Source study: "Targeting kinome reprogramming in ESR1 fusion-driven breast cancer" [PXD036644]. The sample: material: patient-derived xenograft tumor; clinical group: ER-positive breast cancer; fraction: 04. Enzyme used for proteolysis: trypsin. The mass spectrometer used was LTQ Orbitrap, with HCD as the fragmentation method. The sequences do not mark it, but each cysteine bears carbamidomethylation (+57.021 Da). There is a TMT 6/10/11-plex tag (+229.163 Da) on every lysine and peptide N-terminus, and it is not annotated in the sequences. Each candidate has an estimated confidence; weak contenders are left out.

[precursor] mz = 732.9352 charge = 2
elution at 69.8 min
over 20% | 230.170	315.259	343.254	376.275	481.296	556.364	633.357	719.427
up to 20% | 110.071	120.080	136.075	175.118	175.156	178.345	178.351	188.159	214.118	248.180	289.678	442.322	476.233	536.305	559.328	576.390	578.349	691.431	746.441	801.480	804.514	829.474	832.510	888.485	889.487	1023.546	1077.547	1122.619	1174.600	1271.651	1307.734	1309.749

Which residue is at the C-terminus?
Lysine, symbol K.

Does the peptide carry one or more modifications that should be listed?
Negative.

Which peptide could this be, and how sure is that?
IVNYLPCK
How sure: 99%

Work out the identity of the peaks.
Y immonium 136.075; internal VN 214.118; tag ion 230.170; a1 315.259; b1 343.254; y1 376.275; b2 442.322; y2 536.305; b3 556.364; y3 633.357; a4 691.431; b4 719.427; y4 746.441; a5 804.514; b5 832.510; y6 1023.546; y7 1122.619

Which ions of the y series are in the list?
y1, y2, y3, y4, y6 and y7.

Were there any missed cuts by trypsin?
No, none.